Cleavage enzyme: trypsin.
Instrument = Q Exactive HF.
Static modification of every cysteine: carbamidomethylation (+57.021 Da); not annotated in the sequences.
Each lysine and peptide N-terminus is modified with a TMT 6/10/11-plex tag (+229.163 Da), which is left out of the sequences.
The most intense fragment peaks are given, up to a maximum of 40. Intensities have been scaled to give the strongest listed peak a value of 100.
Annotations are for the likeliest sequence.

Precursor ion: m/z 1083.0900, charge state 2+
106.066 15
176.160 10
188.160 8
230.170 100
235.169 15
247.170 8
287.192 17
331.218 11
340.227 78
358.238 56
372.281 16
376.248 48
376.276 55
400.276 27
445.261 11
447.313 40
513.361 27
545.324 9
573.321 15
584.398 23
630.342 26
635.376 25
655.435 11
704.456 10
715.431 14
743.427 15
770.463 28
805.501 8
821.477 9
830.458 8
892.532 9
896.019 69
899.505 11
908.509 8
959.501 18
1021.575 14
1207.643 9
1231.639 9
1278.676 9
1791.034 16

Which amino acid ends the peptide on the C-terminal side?
Lysine (K).

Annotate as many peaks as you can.
y1 at 376.276; y2 at 447.313; y4 at 635.376; y6 at 821.477; y7 at 908.509; b1 at 331.218; b2 at 445.261; b3 at 573.321; b4 at 630.342; b5 at 743.427; b6 at 830.458; b7 at 959.501; a3 at 545.324; a5 at 715.431; tag ion at 230.170

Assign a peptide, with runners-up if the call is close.
TNQGISELNASSVGMAK
Certainty: confident
Alternatives: -

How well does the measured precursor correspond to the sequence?
Using the theoretical m/z of 1083.0855, one obtains an error of +4.2 ppm.

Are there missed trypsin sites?
Missed sites: 0.

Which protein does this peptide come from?
Phosphorylase b kinase regulatory subunit alpha, skeletal muscle isoform (Phka1, P18826), residues 190 to 206.

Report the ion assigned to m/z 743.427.
m/z 743.427 corresponds to b5, i.e. the first 5 residues (TNQGI), charge 1+.